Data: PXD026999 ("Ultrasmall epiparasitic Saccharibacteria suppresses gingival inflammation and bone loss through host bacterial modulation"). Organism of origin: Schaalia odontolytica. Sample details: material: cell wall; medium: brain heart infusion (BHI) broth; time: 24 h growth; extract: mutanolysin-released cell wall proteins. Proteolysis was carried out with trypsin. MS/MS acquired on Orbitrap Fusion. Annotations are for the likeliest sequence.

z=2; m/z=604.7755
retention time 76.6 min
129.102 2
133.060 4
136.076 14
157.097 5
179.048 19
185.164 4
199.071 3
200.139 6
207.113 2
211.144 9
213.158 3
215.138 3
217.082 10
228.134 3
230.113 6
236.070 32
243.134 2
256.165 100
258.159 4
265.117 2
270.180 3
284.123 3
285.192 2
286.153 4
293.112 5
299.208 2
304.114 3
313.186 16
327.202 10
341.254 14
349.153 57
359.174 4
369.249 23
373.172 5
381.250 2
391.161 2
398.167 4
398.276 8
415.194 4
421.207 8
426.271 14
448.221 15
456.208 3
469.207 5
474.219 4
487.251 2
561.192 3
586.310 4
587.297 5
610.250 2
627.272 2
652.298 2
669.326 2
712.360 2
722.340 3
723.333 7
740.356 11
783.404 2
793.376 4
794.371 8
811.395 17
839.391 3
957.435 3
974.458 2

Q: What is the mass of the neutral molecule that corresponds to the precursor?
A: 1207.536 Da; that is (m/z − 1.00728) times 2.

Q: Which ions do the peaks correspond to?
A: 284.123: b3 +APD, 398.167: b4 +N, 469.207: b5 +A, 627.272: b7 +TG, 740.356: b8 +I, 811.395: b9 +A, 974.458: b10 +Y, 217.082: y2-H2O, 610.250: b7-NH3, 722.340: b8-H2O, 723.333: b8-NH3, 793.376: b9-H2O, 794.371: b9-NH3, 957.435: b10-NH3, 712.360: a8, 783.404: a9, 136.076: immonium Y

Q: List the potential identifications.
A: APDNATGIAYES
Probability correct: 99%
Close rivals: none found